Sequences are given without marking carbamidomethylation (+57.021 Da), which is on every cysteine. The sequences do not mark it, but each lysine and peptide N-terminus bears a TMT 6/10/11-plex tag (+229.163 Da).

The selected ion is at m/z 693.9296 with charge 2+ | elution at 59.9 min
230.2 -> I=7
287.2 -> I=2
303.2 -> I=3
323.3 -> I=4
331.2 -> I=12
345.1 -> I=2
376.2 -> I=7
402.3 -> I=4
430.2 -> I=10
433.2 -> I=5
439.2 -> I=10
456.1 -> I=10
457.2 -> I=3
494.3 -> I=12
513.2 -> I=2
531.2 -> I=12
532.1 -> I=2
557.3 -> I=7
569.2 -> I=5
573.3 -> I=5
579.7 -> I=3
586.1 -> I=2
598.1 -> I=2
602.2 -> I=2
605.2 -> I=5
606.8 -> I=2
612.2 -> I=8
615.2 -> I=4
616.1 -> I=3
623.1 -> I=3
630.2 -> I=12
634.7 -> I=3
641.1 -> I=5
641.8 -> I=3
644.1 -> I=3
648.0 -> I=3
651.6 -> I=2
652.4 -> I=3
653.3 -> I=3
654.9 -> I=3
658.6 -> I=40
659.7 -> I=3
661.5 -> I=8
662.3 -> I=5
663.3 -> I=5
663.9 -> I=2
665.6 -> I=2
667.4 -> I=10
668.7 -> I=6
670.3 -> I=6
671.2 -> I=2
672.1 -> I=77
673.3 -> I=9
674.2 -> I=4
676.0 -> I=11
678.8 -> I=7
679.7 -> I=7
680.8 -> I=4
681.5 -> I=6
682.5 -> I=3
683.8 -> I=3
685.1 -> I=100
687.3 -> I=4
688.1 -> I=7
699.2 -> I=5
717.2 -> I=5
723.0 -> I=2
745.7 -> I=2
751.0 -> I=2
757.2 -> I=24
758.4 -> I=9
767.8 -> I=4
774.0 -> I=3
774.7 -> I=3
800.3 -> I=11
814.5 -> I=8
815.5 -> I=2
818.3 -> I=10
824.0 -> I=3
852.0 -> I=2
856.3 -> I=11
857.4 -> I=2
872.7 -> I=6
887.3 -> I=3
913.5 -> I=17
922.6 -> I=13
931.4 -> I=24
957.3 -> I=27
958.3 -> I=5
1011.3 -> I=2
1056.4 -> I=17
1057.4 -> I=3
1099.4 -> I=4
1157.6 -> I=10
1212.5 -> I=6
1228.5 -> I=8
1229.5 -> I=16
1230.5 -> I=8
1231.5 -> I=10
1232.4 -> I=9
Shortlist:
1. TVTVSTLPALR (99%)
Theoretical neutral mass: 1385.8445 Da
Precursor mass error: +0.1 ppm
Matched intensity: 47%
Backbone bonds with an ion: 9 of 10
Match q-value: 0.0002
From protein: Astrotactin-2 (Astn2, Q80Z10)
Protein's organism: Mus musculus
Measured neutral mass: 1385.845 Da
Order not shown by the fragments: P8-A9
Assigned peaks: y_4 (456.1) | y_5 (569.2) | y_6 (670.3) | y_7 (757.2) | y_8 (856.3) | y_9 (957.3) | y_10 (1056.4) | b_1 (331.2) | b_2 (430.2) | b_3 (531.2) | b_4 (630.2) | b_5 (717.2) | b_6 (818.3) | b_7 (931.4) | b_9 (1099.4) | b_10 (1212.5) | y_4-NH3 (439.2) | y_6-H2O (652.4) | y_6-NH3 (653.3) | b_3-H2O (513.2) | b_4-H2O (612.2) | b_5-H2O (699.2) | b_6-H2O (800.3) | b_7-H2O (913.5) | a_1 (303.2) | a_2 (402.3) | a_4 (602.2) | prec-H2O++ (685.1) | y_4 isotope (457.2) | b_3 isotope (532.1) | y_6 isotope (671.2) | y_7 isotope (758.4) | y_8 isotope (857.4) | y_9 isotope (958.3) | y_10 isotope (1057.4)

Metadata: The sample is from Mus musculus. Enzyme: trypsin. Frag. method: CID. Expect fragment mass errors of up to 0.5 m/z.